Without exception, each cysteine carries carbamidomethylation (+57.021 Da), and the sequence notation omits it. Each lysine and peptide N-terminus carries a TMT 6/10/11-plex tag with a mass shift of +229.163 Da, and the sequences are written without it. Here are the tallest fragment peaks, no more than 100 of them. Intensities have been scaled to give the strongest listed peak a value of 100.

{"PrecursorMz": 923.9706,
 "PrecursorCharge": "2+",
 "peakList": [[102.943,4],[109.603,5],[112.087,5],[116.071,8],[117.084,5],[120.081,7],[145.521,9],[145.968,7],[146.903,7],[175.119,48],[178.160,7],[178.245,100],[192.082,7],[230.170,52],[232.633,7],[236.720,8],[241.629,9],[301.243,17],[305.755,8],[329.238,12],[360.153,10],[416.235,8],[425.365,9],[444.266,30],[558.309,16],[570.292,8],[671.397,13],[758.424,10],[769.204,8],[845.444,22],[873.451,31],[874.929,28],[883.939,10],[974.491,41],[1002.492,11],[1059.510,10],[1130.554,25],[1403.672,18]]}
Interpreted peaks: 112.087 imm R-NH3, 175.119 y1, 230.170 whole tag, 301.243 a1, 329.238 b1, 360.153 y3-NH3, 444.266 b2, 558.309 b3, 671.397 b4, 758.424 b5, 845.444 y8, 873.451 b6, 974.491 y9, 1002.492 b7, 1059.510 b8, 1130.554 b9, 1403.672 y13
First choice: VDNLSDEGALNISDR
Confidence in the match: 99%
Other contenders: -
Modifications: only the fixed ones; Chemical formula: C73[13C]4H128N21[15N]O30; Theoretical neutral mass: 1845.9271 Da; Cleavages seen: 10 of 14; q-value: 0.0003; Source protein: Protein transport protein Sec24A (SEC24A, O95486)

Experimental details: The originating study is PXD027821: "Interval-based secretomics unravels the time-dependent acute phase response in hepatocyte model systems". The specimen is from Homo sapiens. Sample details: material: secretome (cell culture supernatant). The proteins underwent trypsin digestion. Measurements were performed with Q Exactive as the instrument.